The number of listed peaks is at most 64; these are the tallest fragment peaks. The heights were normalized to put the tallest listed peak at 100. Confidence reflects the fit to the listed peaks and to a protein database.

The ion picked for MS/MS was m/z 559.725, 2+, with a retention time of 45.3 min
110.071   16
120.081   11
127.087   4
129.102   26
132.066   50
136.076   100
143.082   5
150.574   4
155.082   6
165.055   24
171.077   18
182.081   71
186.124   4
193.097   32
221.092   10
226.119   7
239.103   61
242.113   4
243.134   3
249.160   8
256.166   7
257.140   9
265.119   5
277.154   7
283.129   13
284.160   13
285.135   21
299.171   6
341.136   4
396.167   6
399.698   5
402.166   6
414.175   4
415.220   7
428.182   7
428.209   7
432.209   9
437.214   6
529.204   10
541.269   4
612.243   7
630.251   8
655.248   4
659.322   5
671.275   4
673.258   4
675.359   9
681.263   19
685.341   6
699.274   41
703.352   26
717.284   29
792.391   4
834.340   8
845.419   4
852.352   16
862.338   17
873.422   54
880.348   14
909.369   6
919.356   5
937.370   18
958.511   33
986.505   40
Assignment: HFEDTSYGY (0.99)
Modified residues: none
Calculated monoisotopic mass: 1117.4353 Da
Cleavages seen: 7 of 8
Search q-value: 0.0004
Source protein: Sestrin-1 (SESN1, Q9Y6P5)
Residues: 328-336
Protein's organism: Homo sapiens
Residues the ladder does not order: H1-F2
Annotation: [(110.07, "H immonium"), (120.08, "F immonium"), (136.08, "Y immonium"), (182.08, "y1"), (221.09, "y2-H2O"), (239.10, "y2"), (257.14, "a2"), (285.14, "b2"), (396.17, "b3-H2O"), (402.17, "y3"), (414.18, "b3"), (529.20, "b4"), (612.24, "b5-H2O"), (630.25, "b5"), (699.27, "b6-H2O"), (717.28, "b6"), (852.35, "a7"), (862.34, "b7-H2O"), (880.35, "b7"), (909.37, "a8"), (919.36, "b8-H2O"), (937.37, "b8")]

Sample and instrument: Organism of origin: Homo sapiens. Experimental condition: extract: HLA-I bound peptides (immunoprecipitation). No protease was added before measurement. MS instrument: Orbitrap Fusion Lumos | fragmentation: HCD.